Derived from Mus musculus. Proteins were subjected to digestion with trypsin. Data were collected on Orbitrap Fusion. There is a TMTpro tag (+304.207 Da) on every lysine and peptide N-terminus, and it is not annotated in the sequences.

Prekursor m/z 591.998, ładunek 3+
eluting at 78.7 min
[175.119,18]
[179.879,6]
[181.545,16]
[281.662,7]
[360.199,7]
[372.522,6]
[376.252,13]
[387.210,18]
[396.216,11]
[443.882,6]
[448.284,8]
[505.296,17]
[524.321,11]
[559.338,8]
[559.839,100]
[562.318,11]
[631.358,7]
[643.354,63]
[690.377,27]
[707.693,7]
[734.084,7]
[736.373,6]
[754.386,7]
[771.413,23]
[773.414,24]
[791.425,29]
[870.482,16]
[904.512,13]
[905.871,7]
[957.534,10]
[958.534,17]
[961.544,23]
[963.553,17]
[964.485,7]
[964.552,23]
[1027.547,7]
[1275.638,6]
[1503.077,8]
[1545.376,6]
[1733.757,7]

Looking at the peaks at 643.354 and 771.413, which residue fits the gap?
The interval measures 128.059 and matches glutamine (Q), residue mass 128.059.

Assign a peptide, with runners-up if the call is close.
AEGQTLVQPSVANR
Est. probability: 99%

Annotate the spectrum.
643.354 = y_6 | 791.425 = b_5 | 690.377 = b_4 | 773.414 = b_5-H2O | 771.413 = y_7 | 175.119 = y_1 | 505.296 = b_2 | 870.482 = y_8 | 376.252 = b_1 | 904.512 = b_6 | 562.318 = b_3 | 360.199 = y_3 | 754.386 = y_7-NH3

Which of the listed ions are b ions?
b1, b2, b3, b4, b5 and b6.

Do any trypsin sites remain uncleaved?
Zero.

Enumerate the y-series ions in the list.
y1, y3, y6, y7 and y8.

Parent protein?
Plakophilin-4 (Pkp4, Q68FH0), residues 193 to 206.